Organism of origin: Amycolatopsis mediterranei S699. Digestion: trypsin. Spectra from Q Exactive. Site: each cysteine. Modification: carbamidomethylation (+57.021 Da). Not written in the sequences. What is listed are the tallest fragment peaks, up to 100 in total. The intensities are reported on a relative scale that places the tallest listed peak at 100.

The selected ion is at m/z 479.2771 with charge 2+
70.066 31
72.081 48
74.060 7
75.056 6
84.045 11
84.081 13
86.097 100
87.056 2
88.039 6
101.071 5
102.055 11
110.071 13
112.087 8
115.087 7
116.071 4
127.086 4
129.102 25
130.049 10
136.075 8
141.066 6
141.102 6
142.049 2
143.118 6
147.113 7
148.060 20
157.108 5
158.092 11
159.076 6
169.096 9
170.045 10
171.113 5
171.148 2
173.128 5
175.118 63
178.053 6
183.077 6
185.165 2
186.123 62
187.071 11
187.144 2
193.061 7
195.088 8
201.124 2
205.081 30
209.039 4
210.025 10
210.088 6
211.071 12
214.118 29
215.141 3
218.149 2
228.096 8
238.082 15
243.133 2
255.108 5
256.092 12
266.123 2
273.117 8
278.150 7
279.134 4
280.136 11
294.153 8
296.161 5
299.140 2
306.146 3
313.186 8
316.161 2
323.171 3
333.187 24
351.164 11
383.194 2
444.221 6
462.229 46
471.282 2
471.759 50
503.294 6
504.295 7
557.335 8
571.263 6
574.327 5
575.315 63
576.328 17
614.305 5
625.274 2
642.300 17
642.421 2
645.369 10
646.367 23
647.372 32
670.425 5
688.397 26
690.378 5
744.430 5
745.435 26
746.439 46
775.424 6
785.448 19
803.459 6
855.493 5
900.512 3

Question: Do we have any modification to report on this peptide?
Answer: No, there is none to report.

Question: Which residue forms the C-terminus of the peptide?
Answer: Arginine [R].

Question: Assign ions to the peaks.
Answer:
72.081	immonium V
86.097	immonium L/I
87.056	a1
112.087	immonium R-NH3
157.108	y1-H2O
158.092	y1-NH3
175.118	y1
186.123	a2
214.118	b2
296.161	b3-NH3
313.186	b3
316.161	y3-NH3
333.187	y3
503.294	y5
574.327	y6
645.369	y7
744.430	y8

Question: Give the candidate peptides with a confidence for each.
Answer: NVVAAGLASR, 99%

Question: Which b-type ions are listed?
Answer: b2 and b3.

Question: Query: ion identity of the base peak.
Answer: m/z 86.097: immonium L/I, the immonium ion of leucine or isoleucine.

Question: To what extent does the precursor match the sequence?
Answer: -0.7 ppm, based on a calculated m/z of 479.2774.

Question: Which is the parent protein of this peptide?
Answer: S-adenosylmethionine synthase (metK, A0A9R0NVA1), residues 287 to 296.